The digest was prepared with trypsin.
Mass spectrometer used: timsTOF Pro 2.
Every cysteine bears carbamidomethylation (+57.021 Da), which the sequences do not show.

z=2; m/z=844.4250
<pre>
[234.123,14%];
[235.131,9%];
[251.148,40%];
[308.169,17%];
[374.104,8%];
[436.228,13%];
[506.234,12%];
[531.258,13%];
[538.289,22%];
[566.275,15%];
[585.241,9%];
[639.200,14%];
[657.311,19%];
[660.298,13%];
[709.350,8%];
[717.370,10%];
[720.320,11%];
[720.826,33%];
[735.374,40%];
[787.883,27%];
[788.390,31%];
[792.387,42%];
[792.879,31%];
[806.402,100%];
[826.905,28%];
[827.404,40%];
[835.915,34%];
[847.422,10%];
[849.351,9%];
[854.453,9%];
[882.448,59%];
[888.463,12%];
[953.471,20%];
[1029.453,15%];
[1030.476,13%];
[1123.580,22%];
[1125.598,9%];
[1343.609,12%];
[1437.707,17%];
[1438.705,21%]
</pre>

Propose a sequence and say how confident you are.
LHGQEGLFPGNYVEK
Chance of being right: 0.99

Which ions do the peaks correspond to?
m/z 538.289: y4
m/z 709.350: y6
m/z 806.402: y7
m/z 953.471: y8
m/z 1123.580: y10
m/z 1437.707: y13
m/z 787.883: y14++
m/z 251.148: b2
m/z 308.169: b3
m/z 436.228: b4
m/z 735.374: b7
m/z 882.448: b8
m/z 657.311: b12++
m/z 788.390: y7-H2O
m/z 717.370: b7-H2O
m/z 854.453: a8
m/z 835.915: parent-NH3++
m/z 531.258: int PGNYV
m/z 660.298: int PGNYVE
m/z 1438.705: y13 isotope